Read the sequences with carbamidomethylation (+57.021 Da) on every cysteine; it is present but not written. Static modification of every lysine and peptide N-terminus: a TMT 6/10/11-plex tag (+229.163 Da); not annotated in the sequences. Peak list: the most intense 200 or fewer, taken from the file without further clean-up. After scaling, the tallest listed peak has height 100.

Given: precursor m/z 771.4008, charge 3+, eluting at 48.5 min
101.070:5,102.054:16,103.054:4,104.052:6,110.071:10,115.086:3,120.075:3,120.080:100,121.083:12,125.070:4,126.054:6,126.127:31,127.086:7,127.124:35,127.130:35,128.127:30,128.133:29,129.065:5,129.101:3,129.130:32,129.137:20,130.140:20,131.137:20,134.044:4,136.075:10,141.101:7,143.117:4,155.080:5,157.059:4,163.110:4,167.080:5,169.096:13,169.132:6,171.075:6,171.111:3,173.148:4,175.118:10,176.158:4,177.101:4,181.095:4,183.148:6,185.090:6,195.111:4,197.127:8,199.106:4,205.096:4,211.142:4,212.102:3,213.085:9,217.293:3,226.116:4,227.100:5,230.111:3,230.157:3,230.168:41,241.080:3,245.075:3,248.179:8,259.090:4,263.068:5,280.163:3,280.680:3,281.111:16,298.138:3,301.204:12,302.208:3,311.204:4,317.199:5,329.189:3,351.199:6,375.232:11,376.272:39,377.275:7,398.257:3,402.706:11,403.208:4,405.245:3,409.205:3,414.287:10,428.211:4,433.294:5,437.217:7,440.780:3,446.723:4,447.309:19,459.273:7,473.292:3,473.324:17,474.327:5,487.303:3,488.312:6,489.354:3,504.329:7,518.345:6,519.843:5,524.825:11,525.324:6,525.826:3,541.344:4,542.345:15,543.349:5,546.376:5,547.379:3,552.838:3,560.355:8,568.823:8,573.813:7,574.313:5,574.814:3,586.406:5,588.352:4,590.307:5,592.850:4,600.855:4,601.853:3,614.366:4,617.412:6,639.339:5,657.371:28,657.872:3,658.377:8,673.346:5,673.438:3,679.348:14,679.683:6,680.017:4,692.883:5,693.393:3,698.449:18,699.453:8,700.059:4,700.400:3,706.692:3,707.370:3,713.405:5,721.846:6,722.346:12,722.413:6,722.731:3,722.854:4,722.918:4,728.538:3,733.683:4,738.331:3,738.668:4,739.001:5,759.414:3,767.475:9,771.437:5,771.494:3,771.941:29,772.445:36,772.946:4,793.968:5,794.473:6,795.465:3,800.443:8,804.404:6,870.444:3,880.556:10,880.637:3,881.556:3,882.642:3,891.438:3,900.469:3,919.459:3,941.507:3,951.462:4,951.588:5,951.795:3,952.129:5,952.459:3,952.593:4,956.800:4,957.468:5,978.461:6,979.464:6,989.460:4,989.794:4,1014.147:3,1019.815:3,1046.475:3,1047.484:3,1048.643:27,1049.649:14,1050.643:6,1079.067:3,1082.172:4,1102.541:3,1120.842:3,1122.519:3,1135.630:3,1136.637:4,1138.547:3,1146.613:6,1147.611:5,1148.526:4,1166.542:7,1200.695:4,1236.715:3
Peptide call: ALQDM[Oxidation]SSSTPAIS[Phospho]PLLSIR (confidence 0.99)
Modifications: oxidation on M5 and phosphorylation on S13
Molecular formula: C93[13C]4H168N24[15N]O35PS
Calculated monoisotopic mass: 2311.1698 Da
Precursor mass error: +4.7 ppm
Explained intensity: 39%
Bonds covered: 12 of 18
Species: Danio rerio
Observed mass: 2311.181 Da
Order not fixed by the main ion series: S8-T9, P10-S13, P14-L15, S17-I18
Annotation: y1 175.118 | y3 375.232 | y4 488.312 | y6 698.449 | y10 1146.613 | y10++ 573.813 | b1 301.204 | b2 414.287 | b3 542.345 | b4 657.371 | b5 804.404 | b6 891.438 | b7 978.461 | b9 1166.542 | y7-H3PO4 767.475 | y8-H3PO4 880.556 | y8-H3PO4++ 440.780 | y9-H3PO4 951.588 | y10-H3PO4 1048.643 | y10-H3PO4++ 524.825 | y12-H3PO4 1236.715 | b9-CH4SO 1102.541 | b9-H2O 1148.526 | a9 1138.547 | imm Q 101.070 | imm M 104.052 | cleaved tag 230.168 | reporter ion 126.127 | reporter ion 127.124 | reporter ion 127.130 | reporter ion 128.127 | reporter ion 128.133 | reporter ion 129.130 | reporter ion 129.137 | reporter ion 130.140 | reporter ion 131.137 | b1 isotope 302.208 | y10-H3PO4++ isotope 525.324 | y10-H3PO4++ 2nd isotope 525.826 | b3 isotope 543.349 | y10++ isotope 574.313 | y10++ 2nd isotope 574.814 | b4 isotope 658.377 | y6 isotope 699.453 | y8-H3PO4 isotope 881.556 | b7 isotope 979.464 | y10-H3PO4 isotope 1049.649 | y10 isotope 1147.611

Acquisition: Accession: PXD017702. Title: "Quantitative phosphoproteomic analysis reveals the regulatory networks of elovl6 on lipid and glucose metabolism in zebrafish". The sample analysed here came from Danio rerio. Sample conditions: material: liver; extract: IMAC phosphopeptide enrichment; tmt mix: wild type and elovl6 knockout livers. Proteins were subjected to digestion with trypsin. For these measurements the instrument was Q Exactive Plus and fragmentation was done by HCD.